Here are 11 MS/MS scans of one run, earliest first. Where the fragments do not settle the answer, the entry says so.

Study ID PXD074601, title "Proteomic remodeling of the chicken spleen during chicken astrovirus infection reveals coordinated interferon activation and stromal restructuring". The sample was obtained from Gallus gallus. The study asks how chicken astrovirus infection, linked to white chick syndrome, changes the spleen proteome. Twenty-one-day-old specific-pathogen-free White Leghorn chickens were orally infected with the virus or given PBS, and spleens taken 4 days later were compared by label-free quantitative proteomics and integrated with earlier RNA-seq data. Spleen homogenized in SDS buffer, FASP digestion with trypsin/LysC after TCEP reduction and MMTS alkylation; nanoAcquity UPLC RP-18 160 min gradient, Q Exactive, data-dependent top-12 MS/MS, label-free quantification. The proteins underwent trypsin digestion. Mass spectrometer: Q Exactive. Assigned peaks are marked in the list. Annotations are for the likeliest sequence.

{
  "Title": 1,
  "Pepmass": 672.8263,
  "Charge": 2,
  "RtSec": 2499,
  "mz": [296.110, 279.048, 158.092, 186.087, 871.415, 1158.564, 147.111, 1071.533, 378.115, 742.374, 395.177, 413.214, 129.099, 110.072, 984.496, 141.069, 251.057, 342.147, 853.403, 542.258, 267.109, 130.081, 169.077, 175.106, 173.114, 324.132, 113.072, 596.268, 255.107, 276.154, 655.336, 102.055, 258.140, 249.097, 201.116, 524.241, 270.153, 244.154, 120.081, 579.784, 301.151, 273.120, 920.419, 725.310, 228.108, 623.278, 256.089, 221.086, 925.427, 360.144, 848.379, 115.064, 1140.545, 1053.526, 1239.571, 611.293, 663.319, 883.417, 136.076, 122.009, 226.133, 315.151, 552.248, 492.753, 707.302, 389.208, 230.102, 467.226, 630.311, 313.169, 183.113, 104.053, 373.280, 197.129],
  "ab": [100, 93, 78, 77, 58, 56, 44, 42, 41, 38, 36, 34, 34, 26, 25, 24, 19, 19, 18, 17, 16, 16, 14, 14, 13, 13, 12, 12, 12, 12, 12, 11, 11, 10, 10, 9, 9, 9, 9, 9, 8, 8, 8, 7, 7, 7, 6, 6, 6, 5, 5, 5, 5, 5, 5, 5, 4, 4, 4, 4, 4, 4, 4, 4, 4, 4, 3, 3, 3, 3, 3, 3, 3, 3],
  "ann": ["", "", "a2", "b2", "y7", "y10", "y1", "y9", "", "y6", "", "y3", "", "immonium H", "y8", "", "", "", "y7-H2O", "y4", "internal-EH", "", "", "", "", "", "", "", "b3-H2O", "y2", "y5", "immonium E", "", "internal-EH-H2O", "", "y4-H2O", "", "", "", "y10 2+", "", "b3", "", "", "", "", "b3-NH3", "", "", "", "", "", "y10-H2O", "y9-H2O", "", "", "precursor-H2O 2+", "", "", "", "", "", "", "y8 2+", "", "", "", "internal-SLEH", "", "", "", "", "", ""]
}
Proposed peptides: {"NASSIESLEHEK as its M+1 isotope": "99%"}
Protein: Protein phosphatase 1 regulatory subunit 12A (PPP1R12A, Q90623) | Protein positions: 330-341 | Organism: Gallus gallus | Order taken from the database: N1-A2

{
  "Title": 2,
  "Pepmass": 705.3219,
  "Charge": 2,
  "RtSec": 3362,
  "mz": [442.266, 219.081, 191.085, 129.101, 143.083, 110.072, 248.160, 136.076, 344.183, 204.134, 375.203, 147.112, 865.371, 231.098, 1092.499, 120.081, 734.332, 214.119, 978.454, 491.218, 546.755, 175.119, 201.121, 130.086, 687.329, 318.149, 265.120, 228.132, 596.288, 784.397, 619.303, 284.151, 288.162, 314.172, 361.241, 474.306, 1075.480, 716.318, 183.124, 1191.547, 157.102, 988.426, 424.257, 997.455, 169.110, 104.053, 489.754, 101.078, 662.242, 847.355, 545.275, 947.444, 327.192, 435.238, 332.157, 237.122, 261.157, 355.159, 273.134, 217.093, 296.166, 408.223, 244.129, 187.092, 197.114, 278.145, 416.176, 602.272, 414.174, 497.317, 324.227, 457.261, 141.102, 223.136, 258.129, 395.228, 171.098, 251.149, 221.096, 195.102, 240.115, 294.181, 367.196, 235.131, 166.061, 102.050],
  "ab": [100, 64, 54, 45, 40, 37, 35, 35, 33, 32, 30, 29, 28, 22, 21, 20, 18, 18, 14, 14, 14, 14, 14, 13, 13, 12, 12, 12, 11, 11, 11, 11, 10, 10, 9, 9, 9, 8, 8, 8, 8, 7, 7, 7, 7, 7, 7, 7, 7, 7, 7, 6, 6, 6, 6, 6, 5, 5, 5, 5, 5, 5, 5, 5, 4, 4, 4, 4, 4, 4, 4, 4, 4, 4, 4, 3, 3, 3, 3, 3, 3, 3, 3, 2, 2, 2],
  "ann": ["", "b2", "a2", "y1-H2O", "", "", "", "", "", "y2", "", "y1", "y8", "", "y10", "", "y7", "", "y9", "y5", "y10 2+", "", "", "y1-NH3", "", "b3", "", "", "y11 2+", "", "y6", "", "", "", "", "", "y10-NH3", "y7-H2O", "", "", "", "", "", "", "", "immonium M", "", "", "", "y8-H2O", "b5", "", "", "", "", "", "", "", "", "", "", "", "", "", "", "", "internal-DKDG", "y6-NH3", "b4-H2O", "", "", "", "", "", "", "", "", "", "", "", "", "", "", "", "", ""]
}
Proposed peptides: {"SMVNLMDKDGN(+0.98)GK": "55%", "another sequence or form": "45%"}

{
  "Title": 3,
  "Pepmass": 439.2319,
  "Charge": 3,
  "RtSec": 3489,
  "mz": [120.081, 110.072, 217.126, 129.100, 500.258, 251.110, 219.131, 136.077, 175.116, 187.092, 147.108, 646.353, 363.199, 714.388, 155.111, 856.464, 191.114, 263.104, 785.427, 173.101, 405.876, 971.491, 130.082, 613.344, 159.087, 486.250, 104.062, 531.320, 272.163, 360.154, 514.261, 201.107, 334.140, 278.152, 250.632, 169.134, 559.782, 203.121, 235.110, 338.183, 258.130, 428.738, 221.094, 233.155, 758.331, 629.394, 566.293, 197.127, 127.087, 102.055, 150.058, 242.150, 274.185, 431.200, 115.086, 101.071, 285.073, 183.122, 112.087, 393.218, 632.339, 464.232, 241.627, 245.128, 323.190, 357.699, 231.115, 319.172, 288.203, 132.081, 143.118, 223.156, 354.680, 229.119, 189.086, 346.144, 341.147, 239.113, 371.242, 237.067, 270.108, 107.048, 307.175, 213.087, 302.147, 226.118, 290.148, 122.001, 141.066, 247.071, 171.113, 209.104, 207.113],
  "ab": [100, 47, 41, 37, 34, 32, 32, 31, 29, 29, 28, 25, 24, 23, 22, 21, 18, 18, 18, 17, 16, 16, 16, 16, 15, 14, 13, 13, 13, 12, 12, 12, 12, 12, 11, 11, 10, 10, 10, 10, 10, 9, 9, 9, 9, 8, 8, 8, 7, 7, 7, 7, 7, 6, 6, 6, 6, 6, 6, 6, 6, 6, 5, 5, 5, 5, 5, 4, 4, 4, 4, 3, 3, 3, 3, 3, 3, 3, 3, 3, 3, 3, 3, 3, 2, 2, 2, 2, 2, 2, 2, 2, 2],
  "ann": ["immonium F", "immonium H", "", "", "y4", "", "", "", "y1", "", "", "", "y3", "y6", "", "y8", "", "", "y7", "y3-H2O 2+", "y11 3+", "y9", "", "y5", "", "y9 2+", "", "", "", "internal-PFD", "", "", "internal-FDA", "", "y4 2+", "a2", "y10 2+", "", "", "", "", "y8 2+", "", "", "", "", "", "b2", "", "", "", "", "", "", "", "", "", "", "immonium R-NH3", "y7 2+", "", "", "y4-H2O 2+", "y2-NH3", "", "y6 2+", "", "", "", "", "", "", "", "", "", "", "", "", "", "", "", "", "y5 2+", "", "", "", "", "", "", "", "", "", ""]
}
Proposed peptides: {"VPFDAATLHTSR as its M+1 isotope": "99%"}
Protein: Gelsolin (GSN, O93510) | Protein positions: 416-427 | Organism: Gallus gallus | Order taken from the database: T10-S11

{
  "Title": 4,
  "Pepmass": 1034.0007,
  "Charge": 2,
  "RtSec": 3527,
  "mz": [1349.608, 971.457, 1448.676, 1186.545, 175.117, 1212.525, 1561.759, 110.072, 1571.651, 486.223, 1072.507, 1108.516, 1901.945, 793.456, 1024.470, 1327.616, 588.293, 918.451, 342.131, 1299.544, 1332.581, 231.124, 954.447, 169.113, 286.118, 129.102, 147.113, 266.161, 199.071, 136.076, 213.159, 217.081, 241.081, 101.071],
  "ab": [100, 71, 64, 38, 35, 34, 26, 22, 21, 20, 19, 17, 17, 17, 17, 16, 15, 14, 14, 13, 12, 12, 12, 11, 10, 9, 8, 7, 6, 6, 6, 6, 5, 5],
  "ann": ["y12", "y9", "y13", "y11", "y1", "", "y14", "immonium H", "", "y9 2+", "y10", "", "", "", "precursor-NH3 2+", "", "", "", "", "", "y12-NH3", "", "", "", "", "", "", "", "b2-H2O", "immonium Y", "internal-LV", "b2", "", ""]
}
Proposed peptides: {"ESSSLLVYNTPSHTEASSR as its M+2 isotope": "90%"}
Order taken from the database: E1-S2, S3-L5, P11-S18

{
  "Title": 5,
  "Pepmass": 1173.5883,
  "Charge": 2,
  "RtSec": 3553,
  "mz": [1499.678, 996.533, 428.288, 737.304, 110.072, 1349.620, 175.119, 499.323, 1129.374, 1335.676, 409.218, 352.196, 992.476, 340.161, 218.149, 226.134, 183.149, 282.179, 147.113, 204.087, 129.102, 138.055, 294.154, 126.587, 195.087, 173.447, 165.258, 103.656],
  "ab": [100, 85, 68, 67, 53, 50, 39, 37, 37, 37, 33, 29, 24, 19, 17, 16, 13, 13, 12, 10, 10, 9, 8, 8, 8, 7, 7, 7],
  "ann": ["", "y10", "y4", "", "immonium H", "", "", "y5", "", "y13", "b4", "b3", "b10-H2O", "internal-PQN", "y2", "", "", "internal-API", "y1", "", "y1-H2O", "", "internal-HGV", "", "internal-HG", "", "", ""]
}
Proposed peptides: {"TLHGVNATESPQNPGVEDAPIAK as its M+1 isotope": "90%"}
Protein: LIM domain and actin binding 1 (LIMA1, A0A8V0ZRF8) | Protein positions: 486-508 | Organism: Gallus gallus | Order taken from the database: T1-H3, V5-S10, P11-N13, P14-D18, P20-I21

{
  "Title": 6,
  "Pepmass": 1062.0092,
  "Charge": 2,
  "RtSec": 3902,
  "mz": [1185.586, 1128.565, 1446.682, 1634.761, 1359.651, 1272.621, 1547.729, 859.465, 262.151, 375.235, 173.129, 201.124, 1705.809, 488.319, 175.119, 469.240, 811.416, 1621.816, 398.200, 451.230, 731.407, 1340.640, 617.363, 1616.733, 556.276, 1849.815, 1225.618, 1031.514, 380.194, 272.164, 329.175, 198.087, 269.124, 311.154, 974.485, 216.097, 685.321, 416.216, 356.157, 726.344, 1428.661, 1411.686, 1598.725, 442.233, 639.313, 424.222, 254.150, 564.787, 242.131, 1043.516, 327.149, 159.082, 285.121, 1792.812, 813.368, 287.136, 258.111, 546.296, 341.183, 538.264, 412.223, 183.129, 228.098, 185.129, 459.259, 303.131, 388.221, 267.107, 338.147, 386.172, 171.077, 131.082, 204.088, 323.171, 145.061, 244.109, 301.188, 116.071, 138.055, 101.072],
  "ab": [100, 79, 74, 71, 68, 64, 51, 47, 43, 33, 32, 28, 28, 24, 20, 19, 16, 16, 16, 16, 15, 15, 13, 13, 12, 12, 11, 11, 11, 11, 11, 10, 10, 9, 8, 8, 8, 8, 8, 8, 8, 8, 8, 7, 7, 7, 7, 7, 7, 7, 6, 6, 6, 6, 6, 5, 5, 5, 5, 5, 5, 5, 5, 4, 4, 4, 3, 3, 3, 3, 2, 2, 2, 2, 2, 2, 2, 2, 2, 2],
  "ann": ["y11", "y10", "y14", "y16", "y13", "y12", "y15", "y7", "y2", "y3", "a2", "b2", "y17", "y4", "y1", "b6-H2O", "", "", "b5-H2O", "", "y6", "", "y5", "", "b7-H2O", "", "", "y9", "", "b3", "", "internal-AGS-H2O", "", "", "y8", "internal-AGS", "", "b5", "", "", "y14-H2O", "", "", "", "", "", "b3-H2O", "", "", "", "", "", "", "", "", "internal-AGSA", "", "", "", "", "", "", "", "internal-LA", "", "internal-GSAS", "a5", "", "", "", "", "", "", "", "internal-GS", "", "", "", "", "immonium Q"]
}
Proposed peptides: {"SLAGSASTSSSGPGDQNELLSR as its M+2 isotope": "99%"}
Protein: Elongation factor 1-delta (EEF1D, A0A8V0Y322) | Protein positions: 496-517 | Organism: Gallus gallus | Order taken from the database: S1-L2, G4-S5

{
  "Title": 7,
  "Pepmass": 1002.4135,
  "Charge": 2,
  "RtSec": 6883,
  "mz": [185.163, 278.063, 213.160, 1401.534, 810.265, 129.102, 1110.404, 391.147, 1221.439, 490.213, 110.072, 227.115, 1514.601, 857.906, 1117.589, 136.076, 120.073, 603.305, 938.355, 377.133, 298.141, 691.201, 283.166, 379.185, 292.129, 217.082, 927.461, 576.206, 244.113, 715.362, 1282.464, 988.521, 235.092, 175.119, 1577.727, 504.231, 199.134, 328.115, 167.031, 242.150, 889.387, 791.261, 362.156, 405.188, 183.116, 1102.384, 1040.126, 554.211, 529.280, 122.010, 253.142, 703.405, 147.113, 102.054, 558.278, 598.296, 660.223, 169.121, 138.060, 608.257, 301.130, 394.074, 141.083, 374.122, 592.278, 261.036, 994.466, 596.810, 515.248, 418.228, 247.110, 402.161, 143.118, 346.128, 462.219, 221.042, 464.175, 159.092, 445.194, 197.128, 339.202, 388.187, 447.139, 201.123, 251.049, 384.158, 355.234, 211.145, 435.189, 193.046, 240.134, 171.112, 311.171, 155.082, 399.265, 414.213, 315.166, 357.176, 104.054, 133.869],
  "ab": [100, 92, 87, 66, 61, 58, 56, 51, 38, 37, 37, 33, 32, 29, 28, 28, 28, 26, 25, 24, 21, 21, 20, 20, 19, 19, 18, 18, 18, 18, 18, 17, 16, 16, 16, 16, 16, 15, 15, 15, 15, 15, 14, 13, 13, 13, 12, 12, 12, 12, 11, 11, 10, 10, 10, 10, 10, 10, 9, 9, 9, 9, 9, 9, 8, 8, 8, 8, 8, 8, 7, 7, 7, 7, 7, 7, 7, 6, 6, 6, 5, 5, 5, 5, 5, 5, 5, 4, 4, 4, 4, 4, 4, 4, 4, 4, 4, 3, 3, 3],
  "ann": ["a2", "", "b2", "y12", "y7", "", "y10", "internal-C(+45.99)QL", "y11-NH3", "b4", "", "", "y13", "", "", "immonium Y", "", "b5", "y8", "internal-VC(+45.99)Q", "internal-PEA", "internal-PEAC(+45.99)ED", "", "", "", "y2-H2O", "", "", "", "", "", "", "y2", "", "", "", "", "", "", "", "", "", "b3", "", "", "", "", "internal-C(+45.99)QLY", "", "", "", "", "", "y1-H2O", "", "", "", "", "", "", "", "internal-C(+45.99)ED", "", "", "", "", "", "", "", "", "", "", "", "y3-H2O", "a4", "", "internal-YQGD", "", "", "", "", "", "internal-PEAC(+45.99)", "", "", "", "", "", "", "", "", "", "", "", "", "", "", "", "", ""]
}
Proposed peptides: {"LVC(+45.99)QLYQGDKPEAC(+45.99)EDT": "99%"}
Order taken from the database: L1-V2, Y6-Q7, G8-D9, P11-E15, D16-T17

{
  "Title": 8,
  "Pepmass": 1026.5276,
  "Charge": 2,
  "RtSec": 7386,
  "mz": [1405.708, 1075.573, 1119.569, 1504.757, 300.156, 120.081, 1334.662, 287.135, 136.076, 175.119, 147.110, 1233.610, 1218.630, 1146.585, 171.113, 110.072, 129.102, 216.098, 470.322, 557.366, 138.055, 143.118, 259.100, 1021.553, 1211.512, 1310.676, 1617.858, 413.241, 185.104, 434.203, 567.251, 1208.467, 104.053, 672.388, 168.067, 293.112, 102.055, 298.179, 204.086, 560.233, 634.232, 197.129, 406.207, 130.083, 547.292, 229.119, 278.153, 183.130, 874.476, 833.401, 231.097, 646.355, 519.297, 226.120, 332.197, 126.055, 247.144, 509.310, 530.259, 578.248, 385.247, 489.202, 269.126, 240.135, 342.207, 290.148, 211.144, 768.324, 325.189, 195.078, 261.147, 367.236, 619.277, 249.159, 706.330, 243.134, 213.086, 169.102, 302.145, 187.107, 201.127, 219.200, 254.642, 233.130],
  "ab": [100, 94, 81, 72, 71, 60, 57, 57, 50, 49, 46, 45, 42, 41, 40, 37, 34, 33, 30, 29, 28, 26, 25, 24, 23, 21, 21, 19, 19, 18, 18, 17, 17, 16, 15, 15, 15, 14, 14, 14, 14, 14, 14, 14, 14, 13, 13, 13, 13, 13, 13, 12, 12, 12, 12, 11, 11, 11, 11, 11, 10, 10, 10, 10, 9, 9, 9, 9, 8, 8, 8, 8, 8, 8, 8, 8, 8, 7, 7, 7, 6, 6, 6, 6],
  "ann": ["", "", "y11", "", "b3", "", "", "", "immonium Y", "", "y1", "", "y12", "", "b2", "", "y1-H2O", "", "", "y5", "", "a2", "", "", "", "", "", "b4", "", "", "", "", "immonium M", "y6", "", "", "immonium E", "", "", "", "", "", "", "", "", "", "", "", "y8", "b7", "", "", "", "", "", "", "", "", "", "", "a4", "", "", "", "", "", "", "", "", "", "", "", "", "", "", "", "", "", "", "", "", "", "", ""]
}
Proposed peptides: {"AVEIYEQVGTSAMDSPLLK as its M+1 isotope": "98%"}
Protein: NSF attachment protein alpha (NAPA, A0A1D5NUZ0) | Protein positions: 199-217 | Organism: Gallus gallus | Order taken from the database: A1-V2, Y5-Q7, G9-S11, A12-M13, S15-L18
Looks chimeric with: TNAFLVATSAPQAVLYNDR, charge 2, m/z 1026.03; its peaks: y1 175.12, b2 216.10, b3 287.14, y2 290.15, b4 434.20, y4 567.25, b6 646.36, y10 1146.59, y12 1334.66, y13 1405.71, y15 1617.86

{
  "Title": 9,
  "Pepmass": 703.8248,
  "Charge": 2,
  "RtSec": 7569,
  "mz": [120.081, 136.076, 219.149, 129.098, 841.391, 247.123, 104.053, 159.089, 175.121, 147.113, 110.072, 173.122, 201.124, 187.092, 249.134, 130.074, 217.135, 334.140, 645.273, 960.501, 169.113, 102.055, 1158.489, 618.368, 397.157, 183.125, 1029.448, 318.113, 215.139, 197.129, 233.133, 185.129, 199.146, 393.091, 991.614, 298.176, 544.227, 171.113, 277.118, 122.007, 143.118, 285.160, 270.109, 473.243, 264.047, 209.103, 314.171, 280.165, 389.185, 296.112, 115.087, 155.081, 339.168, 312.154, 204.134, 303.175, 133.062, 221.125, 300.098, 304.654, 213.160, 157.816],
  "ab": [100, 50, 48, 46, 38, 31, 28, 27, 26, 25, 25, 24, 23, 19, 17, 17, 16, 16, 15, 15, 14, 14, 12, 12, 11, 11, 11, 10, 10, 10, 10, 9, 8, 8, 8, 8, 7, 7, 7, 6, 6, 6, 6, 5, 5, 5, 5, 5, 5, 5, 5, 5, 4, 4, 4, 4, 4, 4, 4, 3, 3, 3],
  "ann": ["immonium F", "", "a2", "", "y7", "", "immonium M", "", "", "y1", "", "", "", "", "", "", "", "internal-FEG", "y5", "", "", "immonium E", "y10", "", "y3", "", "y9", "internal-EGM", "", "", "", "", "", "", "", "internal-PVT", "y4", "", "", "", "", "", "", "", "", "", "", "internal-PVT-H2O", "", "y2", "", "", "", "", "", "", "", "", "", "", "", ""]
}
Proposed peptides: {"VFEGMPVTFTC(+45.99)K as its M+2 isotope": "99%"}
Protein: Palladin (PALLD, A0A8V0Y1W4) | Protein positions: 1045-1056 | Organism: Gallus gallus | Order taken from the database: V1-F2, G4-M5, P6-V7

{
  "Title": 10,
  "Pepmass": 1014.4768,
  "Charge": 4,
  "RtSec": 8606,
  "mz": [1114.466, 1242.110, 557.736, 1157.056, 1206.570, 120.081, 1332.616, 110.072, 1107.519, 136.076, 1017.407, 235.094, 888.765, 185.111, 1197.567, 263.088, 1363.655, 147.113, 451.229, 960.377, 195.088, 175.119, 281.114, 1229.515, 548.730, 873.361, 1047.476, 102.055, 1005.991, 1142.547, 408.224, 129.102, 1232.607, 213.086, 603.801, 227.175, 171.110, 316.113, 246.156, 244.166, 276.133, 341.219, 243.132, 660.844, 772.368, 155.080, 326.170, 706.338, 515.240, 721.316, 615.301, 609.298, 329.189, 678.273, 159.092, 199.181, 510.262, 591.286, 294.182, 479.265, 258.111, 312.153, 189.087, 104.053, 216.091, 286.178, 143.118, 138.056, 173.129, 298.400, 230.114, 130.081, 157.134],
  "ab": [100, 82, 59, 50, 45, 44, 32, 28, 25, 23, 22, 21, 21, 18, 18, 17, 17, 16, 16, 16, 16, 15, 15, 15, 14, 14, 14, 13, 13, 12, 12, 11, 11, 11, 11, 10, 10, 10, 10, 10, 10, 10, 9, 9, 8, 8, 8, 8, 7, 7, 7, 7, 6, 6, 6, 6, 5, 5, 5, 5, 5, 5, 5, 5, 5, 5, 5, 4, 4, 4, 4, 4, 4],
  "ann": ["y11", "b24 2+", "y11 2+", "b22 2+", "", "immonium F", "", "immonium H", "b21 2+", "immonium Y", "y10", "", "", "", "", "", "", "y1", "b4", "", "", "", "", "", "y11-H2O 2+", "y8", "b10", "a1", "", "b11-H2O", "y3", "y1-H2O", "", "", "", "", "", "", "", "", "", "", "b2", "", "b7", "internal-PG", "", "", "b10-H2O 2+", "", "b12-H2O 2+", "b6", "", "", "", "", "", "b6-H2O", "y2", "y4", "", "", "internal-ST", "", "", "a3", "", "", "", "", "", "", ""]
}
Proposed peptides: {"ELAHSAYSSTLSESTGEIVHNVVALETNPGSGTC(+45.99)SANFK as its M+1 isotope": "85%", "another sequence or form": "15%"}
Protein: Signal transducer and activator of transcription (STAT6, A0A8V1A4W2) | Protein positions: 458-496 | Organism: Gallus gallus | Order taken from the database: E1-L2, A3-H4, S5-A6, S8-T10, L11-N21, V23-A24, L25-N28, G30-S31, G32-S35

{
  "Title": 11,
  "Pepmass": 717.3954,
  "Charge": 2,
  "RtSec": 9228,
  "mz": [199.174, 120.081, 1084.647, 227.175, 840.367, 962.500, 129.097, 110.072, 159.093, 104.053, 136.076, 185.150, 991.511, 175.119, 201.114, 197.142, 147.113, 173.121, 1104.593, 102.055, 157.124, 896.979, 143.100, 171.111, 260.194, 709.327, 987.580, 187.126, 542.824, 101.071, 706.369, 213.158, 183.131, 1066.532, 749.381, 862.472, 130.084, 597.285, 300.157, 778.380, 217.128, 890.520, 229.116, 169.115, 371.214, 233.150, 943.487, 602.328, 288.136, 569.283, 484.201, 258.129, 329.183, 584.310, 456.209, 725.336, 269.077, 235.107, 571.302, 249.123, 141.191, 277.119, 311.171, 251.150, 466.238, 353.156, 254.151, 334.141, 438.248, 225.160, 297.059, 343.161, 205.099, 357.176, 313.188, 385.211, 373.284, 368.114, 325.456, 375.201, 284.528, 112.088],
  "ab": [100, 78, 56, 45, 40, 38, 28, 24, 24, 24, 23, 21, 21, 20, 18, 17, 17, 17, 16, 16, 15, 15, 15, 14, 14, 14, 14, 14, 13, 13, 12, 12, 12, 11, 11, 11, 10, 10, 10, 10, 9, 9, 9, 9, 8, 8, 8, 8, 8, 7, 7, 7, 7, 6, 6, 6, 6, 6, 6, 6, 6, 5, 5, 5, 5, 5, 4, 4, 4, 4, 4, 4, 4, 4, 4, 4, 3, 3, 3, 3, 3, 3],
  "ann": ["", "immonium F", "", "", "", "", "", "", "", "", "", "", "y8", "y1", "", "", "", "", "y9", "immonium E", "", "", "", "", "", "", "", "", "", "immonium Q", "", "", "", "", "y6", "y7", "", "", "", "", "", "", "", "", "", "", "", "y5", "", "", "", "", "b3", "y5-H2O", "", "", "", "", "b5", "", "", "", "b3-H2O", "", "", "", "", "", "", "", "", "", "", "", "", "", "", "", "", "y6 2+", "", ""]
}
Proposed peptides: {"NTLLELFGQIER as its M+1 isotope": "55%", "another sequence or form": "45%"}